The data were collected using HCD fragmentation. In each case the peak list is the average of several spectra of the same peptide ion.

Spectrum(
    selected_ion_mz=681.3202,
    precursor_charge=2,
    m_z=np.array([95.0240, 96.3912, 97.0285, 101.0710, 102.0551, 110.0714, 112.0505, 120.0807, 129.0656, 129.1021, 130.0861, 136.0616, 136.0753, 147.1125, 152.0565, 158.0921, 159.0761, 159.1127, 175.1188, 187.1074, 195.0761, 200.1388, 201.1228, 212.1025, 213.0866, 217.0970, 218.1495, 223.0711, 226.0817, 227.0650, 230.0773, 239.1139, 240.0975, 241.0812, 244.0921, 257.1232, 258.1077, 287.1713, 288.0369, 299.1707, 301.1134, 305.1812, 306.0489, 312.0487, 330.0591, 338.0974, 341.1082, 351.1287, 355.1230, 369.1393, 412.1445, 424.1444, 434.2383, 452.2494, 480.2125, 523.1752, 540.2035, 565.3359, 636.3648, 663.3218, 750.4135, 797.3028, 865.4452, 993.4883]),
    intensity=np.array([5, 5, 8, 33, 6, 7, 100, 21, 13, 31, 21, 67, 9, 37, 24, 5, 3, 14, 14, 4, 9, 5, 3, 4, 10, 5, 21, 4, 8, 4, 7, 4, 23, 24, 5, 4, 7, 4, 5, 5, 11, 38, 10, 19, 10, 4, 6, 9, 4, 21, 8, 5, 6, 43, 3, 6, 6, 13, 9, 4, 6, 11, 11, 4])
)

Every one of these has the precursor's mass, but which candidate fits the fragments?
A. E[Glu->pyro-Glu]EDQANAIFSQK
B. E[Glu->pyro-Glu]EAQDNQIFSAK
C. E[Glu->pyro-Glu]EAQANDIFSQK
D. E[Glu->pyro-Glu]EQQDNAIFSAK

Pick D, E[Glu->pyro-Glu]EQQDNAIFSAK. The b and y ion matches total 2 for A, 7 for B, 2 for C and 12 for D.

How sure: 99%
Fragment assignments: y1 +K at 147.1125 | y2 +A at 218.1495 | y3 +S at 305.1812 | y4 +F at 452.2494 | y5 +I at 565.3359 | y6 +A at 636.3648 | y7 +N at 750.4135 | y8 +D at 865.4452 | y9 +Q at 993.4883 | b2 +E[Glu->pyro-Glu]E at 241.0812 | b3 +Q at 369.1393 | b7 at 797.3028 | y1-H2O at 129.1021 | y1-NH3 at 130.0861 | y2-H2O at 200.1388 | y2-NH3 at 201.1228 | y3-H2O at 287.1713 | y4-H2O at 434.2383 | b2-H2O at 223.0711 | b3-H2O at 351.1287 | a2 at 213.0866 | internal NAI at 299.1707 | internal DNA at 301.1134 | immonium Q at 101.0710 | immonium E at 102.0551 | immonium F at 120.0807